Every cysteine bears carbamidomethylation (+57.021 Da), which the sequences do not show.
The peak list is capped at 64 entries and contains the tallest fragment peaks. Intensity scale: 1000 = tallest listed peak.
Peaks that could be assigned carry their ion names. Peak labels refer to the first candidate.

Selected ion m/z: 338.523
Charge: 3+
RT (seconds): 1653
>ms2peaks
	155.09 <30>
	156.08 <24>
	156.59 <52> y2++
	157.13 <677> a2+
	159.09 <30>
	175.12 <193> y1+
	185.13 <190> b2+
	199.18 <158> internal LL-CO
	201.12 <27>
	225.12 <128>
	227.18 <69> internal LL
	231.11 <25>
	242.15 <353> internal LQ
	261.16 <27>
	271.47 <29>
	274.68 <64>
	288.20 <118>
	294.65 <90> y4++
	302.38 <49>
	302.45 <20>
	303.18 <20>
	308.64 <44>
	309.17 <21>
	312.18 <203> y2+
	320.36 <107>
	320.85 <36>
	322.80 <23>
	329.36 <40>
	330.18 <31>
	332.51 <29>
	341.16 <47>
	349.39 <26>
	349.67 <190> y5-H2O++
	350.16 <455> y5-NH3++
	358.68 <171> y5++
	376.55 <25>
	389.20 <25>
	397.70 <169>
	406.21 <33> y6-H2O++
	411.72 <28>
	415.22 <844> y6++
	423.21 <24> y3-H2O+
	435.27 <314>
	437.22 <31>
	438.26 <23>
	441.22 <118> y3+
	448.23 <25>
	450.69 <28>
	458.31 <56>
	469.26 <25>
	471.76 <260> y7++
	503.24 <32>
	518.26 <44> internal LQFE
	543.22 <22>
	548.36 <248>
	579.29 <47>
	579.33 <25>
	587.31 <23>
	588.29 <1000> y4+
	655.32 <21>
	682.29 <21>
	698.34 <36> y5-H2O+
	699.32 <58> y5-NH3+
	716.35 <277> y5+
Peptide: ALLQFEHR
Reliability: 99%
Modifications: none
Chemical formula: C46H72N14O12
Calculated mass: 1012.5454 Da
Explained intensity: 72%
Bonds covered: 7 of 7
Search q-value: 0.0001

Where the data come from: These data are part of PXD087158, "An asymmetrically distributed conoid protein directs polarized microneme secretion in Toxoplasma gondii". Sample: Toxoplasma gondii ME49. Sample conditions: extract: streptavidin enrichment of biotinylated proteins, in-gel tryptic digest. The digest was prepared with trypsin.